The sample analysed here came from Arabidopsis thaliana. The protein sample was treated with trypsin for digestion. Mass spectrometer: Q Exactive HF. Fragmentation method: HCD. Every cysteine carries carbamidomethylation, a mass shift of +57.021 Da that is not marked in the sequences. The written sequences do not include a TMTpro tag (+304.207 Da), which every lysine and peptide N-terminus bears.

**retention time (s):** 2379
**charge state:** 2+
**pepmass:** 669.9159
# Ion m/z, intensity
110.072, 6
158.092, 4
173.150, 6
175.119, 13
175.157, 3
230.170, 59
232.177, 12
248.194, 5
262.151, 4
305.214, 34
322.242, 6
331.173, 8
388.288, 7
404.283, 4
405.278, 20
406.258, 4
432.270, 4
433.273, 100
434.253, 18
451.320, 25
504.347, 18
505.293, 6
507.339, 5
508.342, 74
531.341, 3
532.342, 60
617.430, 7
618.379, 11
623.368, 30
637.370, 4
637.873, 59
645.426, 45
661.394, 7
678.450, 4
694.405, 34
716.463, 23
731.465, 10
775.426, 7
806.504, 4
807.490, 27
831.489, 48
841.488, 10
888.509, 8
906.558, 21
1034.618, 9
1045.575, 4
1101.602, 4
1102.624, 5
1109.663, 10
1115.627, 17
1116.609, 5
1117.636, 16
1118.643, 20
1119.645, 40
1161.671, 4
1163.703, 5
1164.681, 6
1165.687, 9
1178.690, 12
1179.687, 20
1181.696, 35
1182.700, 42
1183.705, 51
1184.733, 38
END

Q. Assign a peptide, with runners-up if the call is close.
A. QVLAN(deam)GK, probability 0.99

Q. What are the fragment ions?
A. 451.320 is y1, 508.342 is y2, 623.368 is y3, 694.405 is y4, 807.490 is y5, 906.558 is y6, 433.273 is b1, 532.342 is b2, 645.426 is b3, 716.463 is b4, 831.489 is b5, 888.509 is b6, 405.278 is a1, 504.347 is a2, 617.430 is a3, 305.214 is intact tag

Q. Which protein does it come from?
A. Cytochrome f (petA, P56771), residues 94 to 100 (not unique: other genes encoding it, 1).

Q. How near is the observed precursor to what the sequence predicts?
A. The theoretical value, m/z 669.9155, yields a relative error of +0.6 ppm.

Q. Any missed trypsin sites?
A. No missed sites.

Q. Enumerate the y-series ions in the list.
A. y1, y2, y3, y4, y5 and y6.